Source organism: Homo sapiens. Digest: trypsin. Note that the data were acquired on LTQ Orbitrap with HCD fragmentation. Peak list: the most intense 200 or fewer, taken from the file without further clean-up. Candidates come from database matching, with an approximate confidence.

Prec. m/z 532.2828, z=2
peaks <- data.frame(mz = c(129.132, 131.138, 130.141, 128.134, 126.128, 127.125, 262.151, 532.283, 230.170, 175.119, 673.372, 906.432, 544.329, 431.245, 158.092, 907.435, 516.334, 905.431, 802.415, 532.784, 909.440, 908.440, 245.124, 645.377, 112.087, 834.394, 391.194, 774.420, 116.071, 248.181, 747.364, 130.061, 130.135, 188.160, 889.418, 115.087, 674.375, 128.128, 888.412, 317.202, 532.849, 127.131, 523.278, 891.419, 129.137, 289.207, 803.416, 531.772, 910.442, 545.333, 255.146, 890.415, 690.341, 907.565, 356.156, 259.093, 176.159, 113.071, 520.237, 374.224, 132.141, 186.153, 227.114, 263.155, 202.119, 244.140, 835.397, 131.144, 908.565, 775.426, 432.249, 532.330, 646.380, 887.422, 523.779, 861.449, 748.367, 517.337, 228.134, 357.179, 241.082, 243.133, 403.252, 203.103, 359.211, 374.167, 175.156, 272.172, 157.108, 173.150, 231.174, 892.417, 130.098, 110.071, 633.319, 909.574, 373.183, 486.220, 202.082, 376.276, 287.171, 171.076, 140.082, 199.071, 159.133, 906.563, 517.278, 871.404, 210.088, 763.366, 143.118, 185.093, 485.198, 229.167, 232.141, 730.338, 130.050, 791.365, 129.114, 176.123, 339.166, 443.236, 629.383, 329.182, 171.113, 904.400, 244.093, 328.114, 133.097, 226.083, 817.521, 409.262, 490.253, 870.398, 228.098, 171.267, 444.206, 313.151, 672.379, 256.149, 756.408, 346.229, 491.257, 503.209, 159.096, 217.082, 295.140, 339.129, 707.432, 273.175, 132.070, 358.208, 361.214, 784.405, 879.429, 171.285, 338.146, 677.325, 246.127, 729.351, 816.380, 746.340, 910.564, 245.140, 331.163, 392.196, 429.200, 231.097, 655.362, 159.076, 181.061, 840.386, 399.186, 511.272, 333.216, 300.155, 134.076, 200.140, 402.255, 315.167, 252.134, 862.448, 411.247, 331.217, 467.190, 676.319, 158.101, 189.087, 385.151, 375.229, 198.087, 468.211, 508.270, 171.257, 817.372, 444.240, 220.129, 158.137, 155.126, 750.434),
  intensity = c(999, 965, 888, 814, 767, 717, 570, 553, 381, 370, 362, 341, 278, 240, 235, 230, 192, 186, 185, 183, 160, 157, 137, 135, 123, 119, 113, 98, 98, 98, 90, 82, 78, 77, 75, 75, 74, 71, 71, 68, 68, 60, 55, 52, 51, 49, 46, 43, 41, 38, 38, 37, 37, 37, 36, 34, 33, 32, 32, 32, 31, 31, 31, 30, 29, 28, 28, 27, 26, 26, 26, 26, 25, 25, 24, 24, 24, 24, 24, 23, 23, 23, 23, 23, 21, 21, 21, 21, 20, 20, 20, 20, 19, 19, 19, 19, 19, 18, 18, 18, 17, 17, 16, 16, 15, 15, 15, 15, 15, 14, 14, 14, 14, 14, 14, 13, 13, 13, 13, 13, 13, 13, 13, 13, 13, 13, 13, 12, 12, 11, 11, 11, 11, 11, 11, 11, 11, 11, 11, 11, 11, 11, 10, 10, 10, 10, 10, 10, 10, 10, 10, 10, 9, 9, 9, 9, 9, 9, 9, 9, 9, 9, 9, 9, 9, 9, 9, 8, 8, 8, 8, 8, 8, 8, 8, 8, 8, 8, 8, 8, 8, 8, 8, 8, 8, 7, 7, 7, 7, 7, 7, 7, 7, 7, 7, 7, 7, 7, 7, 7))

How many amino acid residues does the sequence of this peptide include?
Residues: 8.

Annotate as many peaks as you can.
ion	m/z
y1	175.119
y2	262.151
y3	391.194
y4	520.237
y5	633.319
y6	690.341
y7	747.364
b1	317.202
b2	374.224
b3	431.245
b4	544.329
b5	673.372
b6	802.415
y1-H2O	157.108
y1-NH3	158.092
y2-H2O	244.140
y2-NH3	245.124
y3-H2O	373.183
y3-NH3	374.167
y4-NH3	503.209
y7-H2O	729.351
y7-NH3	730.338
b5-H2O	655.362
b6-H2O	784.405
a1	289.207
a2	346.229
a3	403.252
a4	516.334
a5	645.377
a6	774.420
prec-H2O^2	523.278
prec^2	532.283
GL-CO internal	143.118
GL internal	171.113
ES-CO internal	189.087
ES-H2O internal	199.071
ES internal	217.082
GGL internal	228.134
EE-CO internal	231.097
EE-H2O internal	241.082
LE internal	243.133
EE internal	259.093
GLE internal	300.155
GGLE internal	357.179
GLEE internal	429.200
Imm-R-NH3	112.087
Imm-R	129.114
whole tag	230.170
reporter	126.128
reporter	127.125
reporter	127.131
reporter	128.128
reporter	128.134
reporter	129.132
reporter	129.137
reporter	130.135
reporter	130.141
reporter	131.138
reporter	131.144
reporter 13C	132.141
y1 13C	176.123
whole tag 13C	231.174
y2-NH3 13C	246.127
y2 13C	263.155
b2 13C	375.229
y3 13C	392.196
b3 13C	432.249
a4 13C	517.337
prec-H2O^2 13C	523.779
prec^2 13C	532.784
b4 13C	545.333
a5 13C	646.380
b5 13C	674.375
y7 13C	748.367
a6 13C	775.426
b6 13C	803.416

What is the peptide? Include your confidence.
1) (+229.16)-SGGLEESR - 99%